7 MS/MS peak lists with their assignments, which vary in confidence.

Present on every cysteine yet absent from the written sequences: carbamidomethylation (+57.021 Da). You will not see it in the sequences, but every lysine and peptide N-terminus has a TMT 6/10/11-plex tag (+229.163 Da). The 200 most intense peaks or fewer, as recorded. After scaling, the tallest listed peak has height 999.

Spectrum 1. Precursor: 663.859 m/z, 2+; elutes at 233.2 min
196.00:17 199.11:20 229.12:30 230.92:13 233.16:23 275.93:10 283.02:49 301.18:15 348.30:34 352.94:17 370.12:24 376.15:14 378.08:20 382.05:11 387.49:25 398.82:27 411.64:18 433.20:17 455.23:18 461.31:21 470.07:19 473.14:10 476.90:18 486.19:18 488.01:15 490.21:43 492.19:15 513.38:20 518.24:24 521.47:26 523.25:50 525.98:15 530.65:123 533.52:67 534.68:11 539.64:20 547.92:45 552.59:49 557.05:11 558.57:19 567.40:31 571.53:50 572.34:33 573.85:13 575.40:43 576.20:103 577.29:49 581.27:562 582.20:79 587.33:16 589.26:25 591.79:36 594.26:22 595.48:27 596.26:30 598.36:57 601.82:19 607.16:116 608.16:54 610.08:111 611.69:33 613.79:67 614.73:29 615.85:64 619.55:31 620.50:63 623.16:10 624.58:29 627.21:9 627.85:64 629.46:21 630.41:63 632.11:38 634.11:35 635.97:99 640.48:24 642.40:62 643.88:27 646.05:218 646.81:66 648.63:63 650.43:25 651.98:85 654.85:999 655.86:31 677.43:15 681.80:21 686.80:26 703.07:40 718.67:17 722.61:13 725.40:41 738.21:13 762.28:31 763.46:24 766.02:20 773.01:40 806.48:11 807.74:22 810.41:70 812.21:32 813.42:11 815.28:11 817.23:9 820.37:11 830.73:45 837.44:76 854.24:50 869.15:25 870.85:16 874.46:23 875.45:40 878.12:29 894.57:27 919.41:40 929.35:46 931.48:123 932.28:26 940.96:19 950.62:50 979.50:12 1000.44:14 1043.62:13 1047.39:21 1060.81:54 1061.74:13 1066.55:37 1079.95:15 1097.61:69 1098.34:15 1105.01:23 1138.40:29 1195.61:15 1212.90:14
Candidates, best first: no confident match

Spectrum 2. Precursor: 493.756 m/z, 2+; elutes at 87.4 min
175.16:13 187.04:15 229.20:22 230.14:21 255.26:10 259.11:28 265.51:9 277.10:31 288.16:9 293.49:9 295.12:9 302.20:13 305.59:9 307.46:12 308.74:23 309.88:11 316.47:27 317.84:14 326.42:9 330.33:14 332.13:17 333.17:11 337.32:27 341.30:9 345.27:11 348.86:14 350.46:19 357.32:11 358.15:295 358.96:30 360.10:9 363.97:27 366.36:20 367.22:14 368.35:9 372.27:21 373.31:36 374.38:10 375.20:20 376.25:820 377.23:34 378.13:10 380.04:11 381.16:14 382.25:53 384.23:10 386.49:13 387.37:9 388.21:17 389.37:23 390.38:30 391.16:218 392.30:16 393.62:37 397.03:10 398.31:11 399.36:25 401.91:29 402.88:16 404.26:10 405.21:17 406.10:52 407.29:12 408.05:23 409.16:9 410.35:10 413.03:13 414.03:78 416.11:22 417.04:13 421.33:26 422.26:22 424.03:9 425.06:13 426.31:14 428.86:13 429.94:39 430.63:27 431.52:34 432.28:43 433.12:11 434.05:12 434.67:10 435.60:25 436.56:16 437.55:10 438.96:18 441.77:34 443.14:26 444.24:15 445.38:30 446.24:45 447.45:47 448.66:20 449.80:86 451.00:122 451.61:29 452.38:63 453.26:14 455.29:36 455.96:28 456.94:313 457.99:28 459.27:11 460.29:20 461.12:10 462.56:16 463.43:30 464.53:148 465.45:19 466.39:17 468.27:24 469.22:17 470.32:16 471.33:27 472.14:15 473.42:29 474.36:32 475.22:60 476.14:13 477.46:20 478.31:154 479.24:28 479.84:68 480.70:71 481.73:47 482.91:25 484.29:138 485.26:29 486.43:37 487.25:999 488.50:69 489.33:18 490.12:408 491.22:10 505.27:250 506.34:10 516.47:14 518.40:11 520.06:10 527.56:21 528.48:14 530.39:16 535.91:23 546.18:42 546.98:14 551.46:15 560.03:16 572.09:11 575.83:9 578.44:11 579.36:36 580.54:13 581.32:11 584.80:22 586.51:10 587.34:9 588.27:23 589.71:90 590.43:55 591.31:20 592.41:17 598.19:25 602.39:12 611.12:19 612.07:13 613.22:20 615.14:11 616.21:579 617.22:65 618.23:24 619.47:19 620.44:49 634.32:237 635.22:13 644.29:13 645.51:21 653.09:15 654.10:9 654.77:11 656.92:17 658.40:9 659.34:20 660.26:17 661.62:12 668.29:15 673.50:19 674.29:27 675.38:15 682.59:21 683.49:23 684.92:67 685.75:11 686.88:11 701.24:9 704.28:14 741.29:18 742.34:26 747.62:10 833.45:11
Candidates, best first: no reliable match

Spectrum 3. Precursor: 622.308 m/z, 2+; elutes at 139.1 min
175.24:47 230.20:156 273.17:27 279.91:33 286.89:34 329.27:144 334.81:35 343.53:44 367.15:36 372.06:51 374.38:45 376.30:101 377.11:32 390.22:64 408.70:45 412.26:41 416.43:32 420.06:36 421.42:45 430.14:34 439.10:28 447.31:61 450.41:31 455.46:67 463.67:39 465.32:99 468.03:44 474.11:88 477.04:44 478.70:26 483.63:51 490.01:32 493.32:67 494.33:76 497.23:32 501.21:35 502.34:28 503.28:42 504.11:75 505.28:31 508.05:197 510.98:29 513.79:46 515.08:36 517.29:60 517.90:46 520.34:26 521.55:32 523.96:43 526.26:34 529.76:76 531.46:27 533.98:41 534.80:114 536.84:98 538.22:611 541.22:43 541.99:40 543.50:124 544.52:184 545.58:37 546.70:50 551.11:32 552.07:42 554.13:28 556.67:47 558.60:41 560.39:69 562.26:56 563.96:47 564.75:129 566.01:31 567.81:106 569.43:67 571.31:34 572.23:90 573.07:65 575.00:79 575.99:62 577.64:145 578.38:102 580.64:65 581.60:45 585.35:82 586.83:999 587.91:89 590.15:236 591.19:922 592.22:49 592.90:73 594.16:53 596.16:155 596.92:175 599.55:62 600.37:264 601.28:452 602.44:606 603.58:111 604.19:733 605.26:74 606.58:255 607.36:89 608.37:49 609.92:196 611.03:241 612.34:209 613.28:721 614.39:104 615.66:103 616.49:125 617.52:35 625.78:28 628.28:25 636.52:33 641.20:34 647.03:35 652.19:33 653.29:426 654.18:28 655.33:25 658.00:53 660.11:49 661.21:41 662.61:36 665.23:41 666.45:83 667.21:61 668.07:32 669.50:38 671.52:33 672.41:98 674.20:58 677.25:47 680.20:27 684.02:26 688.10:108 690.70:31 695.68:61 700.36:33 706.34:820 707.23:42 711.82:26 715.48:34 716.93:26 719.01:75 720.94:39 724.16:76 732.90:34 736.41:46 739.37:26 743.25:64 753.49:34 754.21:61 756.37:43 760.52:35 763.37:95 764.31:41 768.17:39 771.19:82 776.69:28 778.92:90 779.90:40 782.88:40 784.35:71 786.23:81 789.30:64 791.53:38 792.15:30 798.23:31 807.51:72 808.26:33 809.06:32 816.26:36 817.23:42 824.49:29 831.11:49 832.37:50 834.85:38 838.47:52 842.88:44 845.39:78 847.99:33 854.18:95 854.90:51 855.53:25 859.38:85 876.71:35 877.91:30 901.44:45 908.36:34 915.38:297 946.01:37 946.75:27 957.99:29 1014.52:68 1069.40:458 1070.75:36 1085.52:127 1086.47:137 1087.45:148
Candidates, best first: not identified

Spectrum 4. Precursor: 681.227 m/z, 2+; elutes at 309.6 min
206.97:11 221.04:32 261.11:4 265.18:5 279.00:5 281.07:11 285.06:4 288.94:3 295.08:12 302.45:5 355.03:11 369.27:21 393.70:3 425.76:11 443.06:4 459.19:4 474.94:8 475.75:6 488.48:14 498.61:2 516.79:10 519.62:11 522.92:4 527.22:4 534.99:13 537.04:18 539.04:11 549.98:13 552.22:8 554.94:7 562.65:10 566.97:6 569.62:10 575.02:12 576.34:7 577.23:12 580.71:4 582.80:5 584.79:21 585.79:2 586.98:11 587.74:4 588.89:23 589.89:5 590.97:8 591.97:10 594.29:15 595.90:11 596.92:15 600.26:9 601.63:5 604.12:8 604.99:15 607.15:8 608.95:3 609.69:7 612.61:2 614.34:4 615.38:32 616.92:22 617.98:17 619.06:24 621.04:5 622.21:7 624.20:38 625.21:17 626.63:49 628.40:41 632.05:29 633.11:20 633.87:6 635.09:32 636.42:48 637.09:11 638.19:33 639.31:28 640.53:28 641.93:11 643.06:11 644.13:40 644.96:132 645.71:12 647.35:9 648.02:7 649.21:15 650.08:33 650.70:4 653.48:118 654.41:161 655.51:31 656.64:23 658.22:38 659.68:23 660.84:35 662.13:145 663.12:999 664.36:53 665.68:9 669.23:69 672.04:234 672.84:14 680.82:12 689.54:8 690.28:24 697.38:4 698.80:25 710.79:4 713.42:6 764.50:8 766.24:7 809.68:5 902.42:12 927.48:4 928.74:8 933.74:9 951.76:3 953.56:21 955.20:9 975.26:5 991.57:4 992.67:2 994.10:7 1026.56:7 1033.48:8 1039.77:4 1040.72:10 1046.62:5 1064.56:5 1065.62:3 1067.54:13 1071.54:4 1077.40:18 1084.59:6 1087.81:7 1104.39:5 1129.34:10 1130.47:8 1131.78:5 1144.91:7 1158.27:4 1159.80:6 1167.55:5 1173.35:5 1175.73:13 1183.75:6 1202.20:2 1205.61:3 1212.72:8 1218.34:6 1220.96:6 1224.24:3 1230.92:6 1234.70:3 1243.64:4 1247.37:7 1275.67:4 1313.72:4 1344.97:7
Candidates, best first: unidentified

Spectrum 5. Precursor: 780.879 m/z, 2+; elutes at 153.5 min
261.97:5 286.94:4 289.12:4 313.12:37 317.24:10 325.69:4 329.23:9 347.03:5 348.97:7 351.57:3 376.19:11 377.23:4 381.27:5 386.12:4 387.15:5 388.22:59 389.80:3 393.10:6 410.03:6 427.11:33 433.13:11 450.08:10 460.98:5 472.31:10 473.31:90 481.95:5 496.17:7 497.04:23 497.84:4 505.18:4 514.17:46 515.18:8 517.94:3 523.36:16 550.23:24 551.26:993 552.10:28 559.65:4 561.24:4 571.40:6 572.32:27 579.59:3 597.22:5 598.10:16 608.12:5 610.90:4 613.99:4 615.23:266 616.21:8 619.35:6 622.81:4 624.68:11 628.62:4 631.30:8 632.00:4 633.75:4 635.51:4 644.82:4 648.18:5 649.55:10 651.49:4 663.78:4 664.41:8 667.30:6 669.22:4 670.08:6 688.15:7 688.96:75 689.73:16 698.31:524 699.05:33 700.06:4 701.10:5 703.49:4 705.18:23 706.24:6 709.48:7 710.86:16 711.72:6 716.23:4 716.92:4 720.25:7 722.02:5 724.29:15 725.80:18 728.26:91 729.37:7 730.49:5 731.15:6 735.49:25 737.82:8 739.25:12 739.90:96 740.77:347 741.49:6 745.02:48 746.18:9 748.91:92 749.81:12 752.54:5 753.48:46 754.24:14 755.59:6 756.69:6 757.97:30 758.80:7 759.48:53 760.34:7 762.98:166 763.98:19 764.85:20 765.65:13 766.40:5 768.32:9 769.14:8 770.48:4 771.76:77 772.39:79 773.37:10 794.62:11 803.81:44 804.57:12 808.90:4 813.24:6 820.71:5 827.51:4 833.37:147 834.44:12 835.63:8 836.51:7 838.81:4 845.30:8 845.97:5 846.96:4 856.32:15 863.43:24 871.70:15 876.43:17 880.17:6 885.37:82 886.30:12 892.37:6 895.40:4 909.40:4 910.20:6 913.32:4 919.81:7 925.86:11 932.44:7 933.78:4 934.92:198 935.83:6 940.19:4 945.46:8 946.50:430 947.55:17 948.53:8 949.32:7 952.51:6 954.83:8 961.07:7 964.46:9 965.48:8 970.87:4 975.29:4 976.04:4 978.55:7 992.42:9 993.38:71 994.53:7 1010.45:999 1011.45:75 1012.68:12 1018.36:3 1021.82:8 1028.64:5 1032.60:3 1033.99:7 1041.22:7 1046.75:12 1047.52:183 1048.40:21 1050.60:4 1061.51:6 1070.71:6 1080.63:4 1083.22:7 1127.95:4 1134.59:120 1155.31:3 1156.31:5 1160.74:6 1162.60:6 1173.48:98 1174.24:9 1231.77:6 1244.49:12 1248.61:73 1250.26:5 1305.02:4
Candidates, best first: unidentified

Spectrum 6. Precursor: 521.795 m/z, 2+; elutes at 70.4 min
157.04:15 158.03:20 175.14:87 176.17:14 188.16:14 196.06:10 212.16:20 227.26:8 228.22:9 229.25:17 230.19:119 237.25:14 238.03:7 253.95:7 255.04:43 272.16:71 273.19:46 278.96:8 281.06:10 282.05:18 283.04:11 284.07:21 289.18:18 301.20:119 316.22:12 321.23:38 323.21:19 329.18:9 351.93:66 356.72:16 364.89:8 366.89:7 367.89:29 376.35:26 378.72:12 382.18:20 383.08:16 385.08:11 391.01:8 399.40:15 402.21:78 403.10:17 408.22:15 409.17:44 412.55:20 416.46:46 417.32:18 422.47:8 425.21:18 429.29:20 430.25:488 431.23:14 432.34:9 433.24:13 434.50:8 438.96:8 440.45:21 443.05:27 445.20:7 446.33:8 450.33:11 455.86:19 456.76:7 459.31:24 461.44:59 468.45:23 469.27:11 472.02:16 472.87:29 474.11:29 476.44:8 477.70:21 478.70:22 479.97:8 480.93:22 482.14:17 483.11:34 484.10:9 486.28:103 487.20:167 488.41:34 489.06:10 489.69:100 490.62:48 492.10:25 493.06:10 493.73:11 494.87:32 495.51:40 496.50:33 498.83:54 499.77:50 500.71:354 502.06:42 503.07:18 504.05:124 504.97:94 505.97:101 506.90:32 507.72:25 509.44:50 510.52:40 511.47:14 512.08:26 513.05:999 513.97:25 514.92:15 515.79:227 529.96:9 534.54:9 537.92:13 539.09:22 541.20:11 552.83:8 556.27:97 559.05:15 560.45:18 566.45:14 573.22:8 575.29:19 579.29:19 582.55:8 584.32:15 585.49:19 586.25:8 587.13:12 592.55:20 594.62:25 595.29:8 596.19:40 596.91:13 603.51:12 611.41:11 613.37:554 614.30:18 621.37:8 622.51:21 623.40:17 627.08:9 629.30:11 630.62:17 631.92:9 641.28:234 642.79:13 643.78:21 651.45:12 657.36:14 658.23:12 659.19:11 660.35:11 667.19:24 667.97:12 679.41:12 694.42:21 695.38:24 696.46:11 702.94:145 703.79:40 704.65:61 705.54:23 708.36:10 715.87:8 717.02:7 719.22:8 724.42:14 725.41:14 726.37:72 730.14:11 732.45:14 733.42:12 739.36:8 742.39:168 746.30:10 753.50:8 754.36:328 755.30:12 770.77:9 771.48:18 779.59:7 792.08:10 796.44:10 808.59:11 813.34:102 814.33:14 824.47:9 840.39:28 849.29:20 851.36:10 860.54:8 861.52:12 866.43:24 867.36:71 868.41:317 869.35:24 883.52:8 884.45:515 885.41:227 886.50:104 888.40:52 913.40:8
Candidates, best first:
1. AEGPGLNR - strong
Calculated mass: 1041.5770 Da | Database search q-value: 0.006 | Protein: Filamin A (Flna, A0A8I5ZV49) | Location: 877-884
Identified fragments:
y1-NH3	158.03
y1	175.14
y4^2	230.19
b1	301.20
b2	430.25
b2 13C	431.23
b3	487.20
precursor-H2O^2	513.05
y5	556.27
y6	613.37
y6 13C	614.30
b5	641.28
y7	742.39
b6	754.36
b6 13C	755.30
b7	868.41
b7 13C	869.35

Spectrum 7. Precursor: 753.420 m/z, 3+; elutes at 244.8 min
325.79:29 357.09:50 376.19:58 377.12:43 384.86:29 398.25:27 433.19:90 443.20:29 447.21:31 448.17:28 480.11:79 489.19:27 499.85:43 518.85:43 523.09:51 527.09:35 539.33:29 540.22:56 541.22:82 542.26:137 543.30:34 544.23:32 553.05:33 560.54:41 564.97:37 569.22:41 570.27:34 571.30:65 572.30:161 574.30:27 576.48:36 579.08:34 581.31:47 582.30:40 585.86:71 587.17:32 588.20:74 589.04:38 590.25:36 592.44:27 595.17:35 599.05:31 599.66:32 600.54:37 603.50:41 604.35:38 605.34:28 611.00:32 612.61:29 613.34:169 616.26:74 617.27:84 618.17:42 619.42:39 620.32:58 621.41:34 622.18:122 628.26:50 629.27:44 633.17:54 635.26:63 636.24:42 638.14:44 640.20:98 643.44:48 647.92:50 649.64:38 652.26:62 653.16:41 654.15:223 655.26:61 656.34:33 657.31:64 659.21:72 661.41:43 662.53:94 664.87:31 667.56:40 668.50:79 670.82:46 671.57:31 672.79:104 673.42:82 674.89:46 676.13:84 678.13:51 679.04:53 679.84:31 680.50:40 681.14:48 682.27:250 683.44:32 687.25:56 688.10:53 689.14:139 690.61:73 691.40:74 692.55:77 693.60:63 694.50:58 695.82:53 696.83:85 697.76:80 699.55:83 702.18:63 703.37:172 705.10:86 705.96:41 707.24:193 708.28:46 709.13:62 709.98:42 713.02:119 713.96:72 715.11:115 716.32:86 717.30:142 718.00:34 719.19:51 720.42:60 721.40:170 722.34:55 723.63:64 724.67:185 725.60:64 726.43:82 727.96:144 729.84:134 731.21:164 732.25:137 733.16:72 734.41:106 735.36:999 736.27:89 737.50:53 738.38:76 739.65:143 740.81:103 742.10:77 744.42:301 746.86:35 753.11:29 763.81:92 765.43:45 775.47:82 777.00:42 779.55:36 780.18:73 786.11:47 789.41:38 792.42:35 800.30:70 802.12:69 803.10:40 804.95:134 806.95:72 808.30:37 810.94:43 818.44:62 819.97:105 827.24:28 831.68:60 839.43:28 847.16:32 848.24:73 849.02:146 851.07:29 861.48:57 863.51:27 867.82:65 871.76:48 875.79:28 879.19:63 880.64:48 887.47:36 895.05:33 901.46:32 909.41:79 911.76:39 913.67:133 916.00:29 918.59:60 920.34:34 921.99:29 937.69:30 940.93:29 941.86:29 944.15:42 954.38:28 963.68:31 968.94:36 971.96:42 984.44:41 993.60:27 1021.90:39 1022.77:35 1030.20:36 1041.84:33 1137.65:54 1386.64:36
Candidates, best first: unidentified

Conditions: The sample material stems from Rattus norvegicus. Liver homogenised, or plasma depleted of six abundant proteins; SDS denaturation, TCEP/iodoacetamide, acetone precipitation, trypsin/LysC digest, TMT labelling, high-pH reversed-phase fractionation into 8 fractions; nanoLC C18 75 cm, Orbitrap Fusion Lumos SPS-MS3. The sample: strain: Han Wistar (RjHan:WI); time: 12 weeks on diet; diet: CDAA and CSAA animals mixed in one TMT plex. The protein sample was treated with trypsin for digestion. Peptides were fragmented with CID and the spectra were recorded on Orbitrap Fusion Lumos. MS2 resolution: low (0.5 m/z tolerance).